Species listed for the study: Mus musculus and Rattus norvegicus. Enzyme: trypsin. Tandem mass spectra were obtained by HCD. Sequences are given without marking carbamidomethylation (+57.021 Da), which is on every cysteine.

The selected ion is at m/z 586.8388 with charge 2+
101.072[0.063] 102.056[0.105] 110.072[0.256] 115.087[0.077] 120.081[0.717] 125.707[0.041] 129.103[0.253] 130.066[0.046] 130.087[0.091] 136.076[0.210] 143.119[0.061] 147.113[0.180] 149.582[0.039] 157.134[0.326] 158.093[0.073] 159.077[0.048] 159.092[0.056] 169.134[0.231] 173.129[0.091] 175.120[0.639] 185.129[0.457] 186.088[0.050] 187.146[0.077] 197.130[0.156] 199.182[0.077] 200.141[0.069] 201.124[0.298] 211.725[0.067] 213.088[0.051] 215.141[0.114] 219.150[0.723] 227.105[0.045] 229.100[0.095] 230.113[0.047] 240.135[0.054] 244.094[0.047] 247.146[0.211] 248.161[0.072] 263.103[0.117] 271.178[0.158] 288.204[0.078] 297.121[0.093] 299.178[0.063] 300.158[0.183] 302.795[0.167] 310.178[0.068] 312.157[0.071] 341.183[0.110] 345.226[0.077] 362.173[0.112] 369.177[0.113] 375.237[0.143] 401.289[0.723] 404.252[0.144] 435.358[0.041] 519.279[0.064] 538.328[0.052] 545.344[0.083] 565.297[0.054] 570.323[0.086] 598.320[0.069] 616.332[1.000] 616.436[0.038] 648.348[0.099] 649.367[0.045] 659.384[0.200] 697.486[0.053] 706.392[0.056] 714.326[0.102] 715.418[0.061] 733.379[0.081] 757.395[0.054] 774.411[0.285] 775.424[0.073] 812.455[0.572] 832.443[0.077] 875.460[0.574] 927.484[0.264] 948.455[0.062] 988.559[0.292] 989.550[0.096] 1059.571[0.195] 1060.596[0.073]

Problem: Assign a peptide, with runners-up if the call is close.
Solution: IALTDNSLVAR
Confidence: 99%

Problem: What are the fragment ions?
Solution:
y1	175.120
y8	875.460
b2	185.129
a2	157.134
y9	988.559
y7	774.411
y6	659.384
y10	1059.571
y5	545.344
y3	345.226
y1-NH3	158.093
y7-NH3	757.395

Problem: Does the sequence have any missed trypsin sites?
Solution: None were missed.

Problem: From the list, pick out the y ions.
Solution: y1, y3, y5, y6, y7, y8, y9 and y10.